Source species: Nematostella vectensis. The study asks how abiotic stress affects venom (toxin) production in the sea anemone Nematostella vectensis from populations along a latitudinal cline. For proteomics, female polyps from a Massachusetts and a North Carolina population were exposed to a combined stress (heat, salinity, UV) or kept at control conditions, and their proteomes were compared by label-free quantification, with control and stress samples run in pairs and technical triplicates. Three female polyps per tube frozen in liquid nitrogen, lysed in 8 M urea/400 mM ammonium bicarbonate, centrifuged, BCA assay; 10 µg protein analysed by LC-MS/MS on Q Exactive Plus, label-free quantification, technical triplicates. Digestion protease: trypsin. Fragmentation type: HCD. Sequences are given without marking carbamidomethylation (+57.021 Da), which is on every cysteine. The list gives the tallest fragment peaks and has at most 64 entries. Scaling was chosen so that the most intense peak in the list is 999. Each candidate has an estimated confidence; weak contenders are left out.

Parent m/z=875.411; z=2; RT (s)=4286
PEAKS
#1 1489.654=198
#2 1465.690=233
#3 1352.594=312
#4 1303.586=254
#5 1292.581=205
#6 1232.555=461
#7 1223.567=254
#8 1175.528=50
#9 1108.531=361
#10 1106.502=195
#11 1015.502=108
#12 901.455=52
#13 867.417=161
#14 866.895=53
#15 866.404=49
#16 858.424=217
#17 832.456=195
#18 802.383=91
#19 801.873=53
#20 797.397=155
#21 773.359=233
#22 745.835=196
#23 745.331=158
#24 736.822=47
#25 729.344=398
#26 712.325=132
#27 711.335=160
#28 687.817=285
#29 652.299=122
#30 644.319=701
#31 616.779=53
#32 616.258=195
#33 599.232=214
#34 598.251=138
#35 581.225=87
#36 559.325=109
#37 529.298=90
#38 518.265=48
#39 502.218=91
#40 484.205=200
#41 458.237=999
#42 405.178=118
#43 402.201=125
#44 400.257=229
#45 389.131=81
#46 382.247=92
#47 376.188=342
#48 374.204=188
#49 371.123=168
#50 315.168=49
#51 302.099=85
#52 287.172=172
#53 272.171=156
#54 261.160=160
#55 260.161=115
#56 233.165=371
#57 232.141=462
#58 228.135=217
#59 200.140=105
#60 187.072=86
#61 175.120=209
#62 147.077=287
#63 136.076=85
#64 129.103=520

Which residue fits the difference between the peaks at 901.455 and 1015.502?
Observed 114.047, residue mass 114.043, matched to asparagine (N).

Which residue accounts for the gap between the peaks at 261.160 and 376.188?
A difference of 115.028 is observed; it matches aspartate (D), residue mass 115.027.

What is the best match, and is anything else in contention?
FLDAAGCNKEWPEGR
ID confidence: very high, 99%

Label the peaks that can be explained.
y1+ at 175.120 | internal DA at 187.072 | y2+ at 232.141 | a2+ at 233.165 | b2+ at 261.160 | b3+ at 376.188 | y4+ at 458.237 | b5+ at 518.265 | y10++ at 616.779 | y5+ at 644.319 | y11++ at 652.299 | y12++ at 687.817 | y13-NH3++ at 736.822 | y13++ at 745.331 | y13++ isotope at 745.835 | y6+ at 773.359 | y14++ at 801.873 | prec-H2O++ at 866.404 | prec-NH3++ at 866.895 | y7+ at 901.455 | y8+ at 1015.502 | b10+ at 1106.502 | y9+ at 1175.528 | y10+ at 1232.555 | b11+ at 1292.581 | y11+ at 1303.586 | y13+ at 1489.654

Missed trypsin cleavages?
The count is 1, after K9.

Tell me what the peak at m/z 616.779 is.
At m/z 616.779 the ion is y10++, which denotes the last 10 residues (GCNKEWPEGR), charge 2+.

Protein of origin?
Two-domain arginine kinase (I0FXI7), residues 198 to 212 (not unique: other genes encoding it, 1).